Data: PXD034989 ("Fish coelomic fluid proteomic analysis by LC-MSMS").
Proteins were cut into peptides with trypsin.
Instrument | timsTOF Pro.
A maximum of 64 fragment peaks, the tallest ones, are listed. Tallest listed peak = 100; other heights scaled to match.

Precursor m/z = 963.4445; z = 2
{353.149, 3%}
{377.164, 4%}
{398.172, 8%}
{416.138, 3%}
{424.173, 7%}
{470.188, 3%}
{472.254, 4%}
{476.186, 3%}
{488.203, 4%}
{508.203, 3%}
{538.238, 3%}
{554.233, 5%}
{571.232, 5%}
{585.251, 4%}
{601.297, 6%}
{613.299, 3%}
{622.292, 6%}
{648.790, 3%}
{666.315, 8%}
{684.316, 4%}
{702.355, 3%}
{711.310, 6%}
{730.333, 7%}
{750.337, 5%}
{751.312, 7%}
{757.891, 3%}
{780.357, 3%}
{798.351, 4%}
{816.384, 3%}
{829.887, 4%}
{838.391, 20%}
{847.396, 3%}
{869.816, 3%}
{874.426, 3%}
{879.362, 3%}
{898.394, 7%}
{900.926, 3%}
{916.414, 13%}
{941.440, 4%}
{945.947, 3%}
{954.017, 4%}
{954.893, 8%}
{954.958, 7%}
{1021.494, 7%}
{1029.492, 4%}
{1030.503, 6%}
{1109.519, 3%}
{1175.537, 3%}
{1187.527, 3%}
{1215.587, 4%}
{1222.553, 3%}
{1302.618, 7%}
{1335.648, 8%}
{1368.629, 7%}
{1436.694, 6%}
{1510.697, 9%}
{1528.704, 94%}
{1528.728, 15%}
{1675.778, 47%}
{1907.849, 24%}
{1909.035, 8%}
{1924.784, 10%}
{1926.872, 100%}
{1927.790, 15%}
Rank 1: SYFPESWLWEEHTSK
Certainty: 99%
Mass error: +5.8 ppm
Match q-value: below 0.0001
Precursor neutral mass: 1924.874 Da
Order not fixed by the main ion series: S1-Y2, P4-E5, H12-K15
Peak labels: 398.172 b3; 472.254 y4; 601.297 y5; 613.299 internal PESWL; 711.310 b6; 730.333 y6; 829.887 y13-17^2; 838.391 y13^2; 879.362 b7-18; 898.394 y7-18; 916.414 y7; 1029.492 y8; 1215.587 y9; 1302.618 y10; 1510.697 y12-18; 1528.704 y12; 1675.778 y13
Apparently also in the isolation window: EGDSVTINSGLTEIMDDK, charge 2, m/z 962.45; its peaks: 488.203 b5; 750.337 y6; 1021.494 y9; 1335.648 y12; 1436.694 y13